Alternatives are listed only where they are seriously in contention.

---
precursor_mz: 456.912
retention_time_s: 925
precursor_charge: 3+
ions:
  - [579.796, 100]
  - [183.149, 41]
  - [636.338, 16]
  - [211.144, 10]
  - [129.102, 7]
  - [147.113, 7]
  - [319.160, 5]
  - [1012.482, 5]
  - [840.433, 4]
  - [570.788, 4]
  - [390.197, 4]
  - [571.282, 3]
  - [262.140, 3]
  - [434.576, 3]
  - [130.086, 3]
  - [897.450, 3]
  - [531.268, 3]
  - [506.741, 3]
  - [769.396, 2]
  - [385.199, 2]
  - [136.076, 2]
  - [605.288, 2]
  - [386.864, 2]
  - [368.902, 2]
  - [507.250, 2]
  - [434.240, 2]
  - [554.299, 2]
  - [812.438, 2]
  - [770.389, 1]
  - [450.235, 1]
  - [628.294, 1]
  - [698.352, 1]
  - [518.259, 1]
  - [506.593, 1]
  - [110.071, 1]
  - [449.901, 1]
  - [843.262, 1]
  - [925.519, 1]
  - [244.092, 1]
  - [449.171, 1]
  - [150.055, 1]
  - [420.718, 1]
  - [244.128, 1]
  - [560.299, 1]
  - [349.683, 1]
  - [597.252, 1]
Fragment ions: [(147.113, "y1"), (262.140, "y2"), (319.160, "y3"), (390.197, "y4"), (518.259, "y6"), (605.288, "y7"), (531.268, "y12++"), (579.796, "y13++"), (386.864, "y13+++"), (636.338, "y14++"), (211.144, "b2"), (554.299, "b13++"), (129.102, "y1-H2O"), (130.086, "y1-NH3"), (244.128, "y2-H2O"), (570.788, "y13-H2O++"), (571.282, "y13-NH3++"), (183.149, "a2"), (244.092, "internal-AGD")]
Peptide call: PLPGRTAASGAAGDK (confidence 0.99)
Calculated mass: 1367.7157 Da
Neutral mass: 1367.714 Da
Order taken from the database: G4-A8, G10-A11

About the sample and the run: The biological source of the sample is Homo sapiens. Digestion protease: trypsin. The spectra were recorded with HCD fragmentation.